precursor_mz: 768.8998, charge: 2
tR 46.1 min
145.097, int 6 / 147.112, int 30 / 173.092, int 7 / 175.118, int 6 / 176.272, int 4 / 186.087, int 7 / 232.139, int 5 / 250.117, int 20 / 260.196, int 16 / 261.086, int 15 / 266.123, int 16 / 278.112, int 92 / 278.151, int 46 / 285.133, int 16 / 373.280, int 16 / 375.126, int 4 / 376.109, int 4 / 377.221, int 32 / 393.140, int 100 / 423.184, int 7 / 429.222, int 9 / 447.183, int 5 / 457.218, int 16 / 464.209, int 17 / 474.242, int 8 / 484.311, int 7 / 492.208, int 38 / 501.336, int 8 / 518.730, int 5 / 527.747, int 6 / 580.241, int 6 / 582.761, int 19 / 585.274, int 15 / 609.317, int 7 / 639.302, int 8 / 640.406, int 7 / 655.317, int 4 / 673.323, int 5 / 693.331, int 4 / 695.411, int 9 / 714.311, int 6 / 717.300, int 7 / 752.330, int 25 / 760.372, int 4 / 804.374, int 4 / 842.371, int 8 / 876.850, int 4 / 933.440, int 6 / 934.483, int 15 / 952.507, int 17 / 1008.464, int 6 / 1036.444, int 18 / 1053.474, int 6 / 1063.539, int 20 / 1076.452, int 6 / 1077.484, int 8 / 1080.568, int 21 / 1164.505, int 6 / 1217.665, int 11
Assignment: TAFHQEQGHQLLK 99%
PTMs: none | Elemental formula: C68H105N21O20 | Theoretical neutral mass: 1535.7845 Da | Matched intensity: 33% | Bonds covered: 10 of 12 | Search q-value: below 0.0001 | Taxon: Homo sapiens | Neutral mass: 1535.785 Da | Stretches of unproven order: T1-A2, G8-H9
Fragment matches:
145.097, int 6 a2 / 147.112, int 30 y1 / 173.092, int 7 b2 / 175.118, int 6 ? / 176.272, int 4 ? / 186.087, int 7 ? / 232.139, int 5 ? / 250.117, int 20 ? / 260.196, int 16 y2 / 261.086, int 15 ? / 266.123, int 16 ? / 278.112, int 92 ? / 278.151, int 46 ? / 285.133, int 16 ? / 373.280, int 16 y3 / 375.126, int 4 ? / 376.109, int 4 ? / 377.221, int 32 ? / 393.140, int 100 ? / 423.184, int 7 ? / 429.222, int 9 a4 / 447.183, int 5 ? / 457.218, int 16 b4 / 464.209, int 17 ? / 474.242, int 8 ? / 484.311, int 7 y4-NH3 / 492.208, int 38 ? / 501.336, int 8 y4 / 518.730, int 5 b9 2+ / 527.747, int 6 ? / 580.241, int 6 ? / 582.761, int 19 b10 2+ / 585.274, int 15 b5 / 609.317, int 7 y10 2+ / 639.302, int 8 b11 2+ / 640.406, int 7 ? / 655.317, int 4 ? / 673.323, int 5 ? / 693.331, int 4 ? / 695.411, int 9 y6 / 714.311, int 6 b6 / 717.300, int 7 ? / 752.330, int 25 ? / 760.372, int 4 prec-NH3 2+ / 804.374, int 4 ? / 842.371, int 8 b7 / 876.850, int 4 ? / 933.440, int 6 ? / 934.483, int 15 ? / 952.507, int 17 y8 / 1008.464, int 6 a9 / 1036.444, int 18 b9 / 1053.474, int 6 ? / 1063.539, int 20 y9-NH3 / 1076.452, int 6 ? / 1077.484, int 8 ? / 1080.568, int 21 y9 / 1164.505, int 6 b10 / 1217.665, int 11 ?

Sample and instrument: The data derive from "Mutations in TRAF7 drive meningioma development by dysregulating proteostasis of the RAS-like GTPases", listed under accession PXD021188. Material from Homo sapiens was analysed. The study asks how loss of the E3 ubiquitin ligase TRAF7, mutated in meningioma, rewires the proteome of primary meningeal cells. These shotgun proteome runs likely compare TRAF7 knockdown (shTRAF7) with GFP control knockdown (shGFP), in triplicate. Tryptic digests of meningeal cells; about 3 µg peptides on an Ultimate 3000 RSLCnano with in-house C18 column and 140 min gradient, coupled to a Q Exactive HF; data-dependent top-16 acquisition, positive mode, HCD. The sample: material: primary meningeal cells; extract: tryptic digest, total proteome. Enzymatic digestion was performed using trypsin. Analysis was carried out on Q Exactive HF.